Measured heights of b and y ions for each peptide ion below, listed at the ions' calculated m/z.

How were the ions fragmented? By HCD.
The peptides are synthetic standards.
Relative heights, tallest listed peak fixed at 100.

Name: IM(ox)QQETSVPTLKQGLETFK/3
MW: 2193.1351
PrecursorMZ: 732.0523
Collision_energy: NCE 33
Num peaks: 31
147.113 15 y1
261.127 50 b2
294.181 18 y2
389.185 14 b3
395.229 18 y3
475.769 7 y8++
517.244 7 b4
524.271 7 y4
532.311 3 y9++
582.835 4 y10++
631.361 98 y11++
646.286 5 b5
680.895 11 y12++
694.377 31 y6
724.411 9 y13++
774.935 24 y14++
822.436 30 y7
834.366 1 b7
839.457 25 y15++
903.486 17 y16++
933.435 1 b8
950.531 38 y8
950.988 4 b17++
967.515 20 y17++
1041.033 2 y18++
1063.615 10 y9
1164.662 8 y10
1261.715 100 y11
1360.783 5 y12
1447.816 4 y13
1548.863 3 y14

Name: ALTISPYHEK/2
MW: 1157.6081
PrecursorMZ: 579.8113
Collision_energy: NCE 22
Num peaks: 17
147.113 3 y1
185.128 37 b2
276.155 5 y2
286.176 35 b3
380.685 6 y6++
399.260 7 b4
413.214 5 y3
437.227 6 y7++
486.292 9 b5
487.751 100 y8++
544.293 14 y9++
673.330 47 y5
760.362 100 y6
873.446 44 y7
883.467 4 b8
974.494 72 y8
1012.510 4 b9

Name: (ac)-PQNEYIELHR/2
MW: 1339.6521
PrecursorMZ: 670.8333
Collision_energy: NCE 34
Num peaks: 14
175.119 76 y1
268.129 70 b2
312.178 32 y2
382.172 37 b3
425.262 38 y3
511.215 52 b4
537.272 7 y8++
554.305 57 y4
667.389 64 y5
674.278 9 b5
830.452 100 y6
959.495 49 y7
1073.537 80 y8
1201.596 27 y9

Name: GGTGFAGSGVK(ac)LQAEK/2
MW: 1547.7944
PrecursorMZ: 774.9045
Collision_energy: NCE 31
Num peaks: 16
147.113 10 y1
216.098 9 b3
273.119 11 b4
347.193 21 y3
420.188 11 b5
475.251 29 y4
491.225 5 b6
588.335 35 y5
758.441 43 y6
857.509 10 y7
914.531 38 y8
1001.563 26 y9
1058.584 100 y10
1129.621 79 y11
1276.690 10 y12
1333.711 6 y13

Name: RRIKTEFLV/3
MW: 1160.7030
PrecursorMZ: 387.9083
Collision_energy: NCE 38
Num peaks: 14
118.086 66 y1
157.108 8 b2++
231.170 8 y2
277.698 9 b4++
313.210 6 b2
328.222 5 b5++
392.743 100 b6++
426.294 22 b3
466.277 55 b7++
522.819 8 b8++
554.389 3 b4
655.436 3 b5
784.479 16 b6
931.547 5 b7

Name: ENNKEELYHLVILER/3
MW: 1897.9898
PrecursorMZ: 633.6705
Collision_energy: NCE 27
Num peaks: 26
175.119 24 y1
244.093 6 b2
304.162 2 y2
358.136 2 b3
417.246 9 y3
440.274 52 y7++
521.806 11 y8++
530.330 43 y4
578.348 11 y9++
579.265 57 b9++
629.398 100 y5
635.807 31 b10++
642.869 13 y10++
685.341 15 b11++
707.390 35 y11++
741.883 4 b12++
742.482 65 y6
744.316 6 b6
771.438 13 y12++
798.425 6 b13++
828.459 19 y13++
857.400 9 b7
862.946 4 b14++
879.541 19 y7
1020.463 17 b8
1042.604 4 y8

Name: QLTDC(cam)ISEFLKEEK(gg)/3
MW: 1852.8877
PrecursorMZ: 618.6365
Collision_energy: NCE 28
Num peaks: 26
242.150 35 b2
261.156 74 y1
324.172 8 y4++
380.714 10 y5++
390.198 18 y2
454.248 23 y6++
458.225 32 b4
518.769 8 y7++
519.241 51 y3
562.285 67 y8++
618.255 21 b5
618.827 50 y9++
647.336 100 y4
698.842 51 y10++
731.339 19 b6
756.356 45 y11++
760.420 93 y5
797.377 15 b13++
806.880 80 y12++
818.371 6 b7
863.422 20 y13++
907.488 93 y6
947.414 20 b8
1036.531 47 y7
1123.563 99 y8
1236.647 14 y9

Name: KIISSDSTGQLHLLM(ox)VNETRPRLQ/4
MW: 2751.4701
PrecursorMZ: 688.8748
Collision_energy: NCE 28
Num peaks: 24
147.076 94 y1
242.186 25 b2
260.160 6 y2
355.270 19 b3
385.735 19 y6++
541.631 12 y13+++
579.326 12 y14+++
630.330 6 y10++
634.336 19 b12++
644.361 12 b6
686.872 19 y11++
690.878 6 b13++
703.713 25 y18+++
742.055 12 y19+++
743.414 25 y12++
771.066 31 y20+++
800.076 62 y21+++
811.943 31 y13++
832.441 25 b8
837.771 100 y22+++
868.485 12 y14++
869.474 31 b23+++
875.466 25 y23+++
1011.549 6 y17++

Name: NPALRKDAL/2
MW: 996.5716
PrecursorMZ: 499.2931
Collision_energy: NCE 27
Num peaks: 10
132.102 23 y1
212.103 15 b2
283.140 8 b3
393.745 23 y7++
398.227 15 b7++
433.746 15 b8++
442.272 100 y8++
602.362 8 y5
715.446 23 y6
786.483 23 y7

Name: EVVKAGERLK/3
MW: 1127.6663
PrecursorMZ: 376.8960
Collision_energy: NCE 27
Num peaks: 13
147.113 26 y1
208.653 5 y3++
229.118 5 b2
301.685 13 y5++
337.203 47 y6++
401.251 100 y7++
416.298 5 y3
450.785 84 y8++
491.788 32 b9++
500.319 13 y9++
602.362 34 y5
673.399 95 y6
801.494 5 y7

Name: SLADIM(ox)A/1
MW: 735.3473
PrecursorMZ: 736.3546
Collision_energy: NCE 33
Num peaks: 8
201.123 55 b2
237.090 83 y2
272.160 20 b3
350.174 28 y3
387.187 100 b4
465.201 5 y4
500.271 17 b5
536.238 4 y5

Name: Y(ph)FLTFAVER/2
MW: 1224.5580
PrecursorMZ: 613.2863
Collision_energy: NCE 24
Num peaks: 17
175.119 6 y1
304.162 17 y2
391.105 64 b2
403.230 14 y3
418.237 3 y7++
474.267 39 y4
491.771 1 y8++
504.189 18 b3
605.237 19 b4
621.336 60 y5
722.383 100 y6
752.305 4 b5
823.343 4 b6
835.467 58 y7
922.411 3 b7
982.536 3 y8
1051.454 1 b8

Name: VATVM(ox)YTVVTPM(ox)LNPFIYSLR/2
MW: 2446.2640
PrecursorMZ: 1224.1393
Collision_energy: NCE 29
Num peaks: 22
175.119 8 y1
272.160 10 b3
371.229 5 b4
375.235 7 y3
518.264 12 b5
538.298 23 y4
651.382 5 y5
681.328 8 b6
782.375 7 b7
881.444 17 b8
895.504 23 y7
980.512 7 b9
1009.547 13 y8
1081.560 8 b10
1088.563 32 y18++
1122.631 5 y9
1366.719 100 y11
1467.766 70 y12
1566.835 60 y13
1665.903 18 y14
1766.951 20 y15
1930.014 10 y16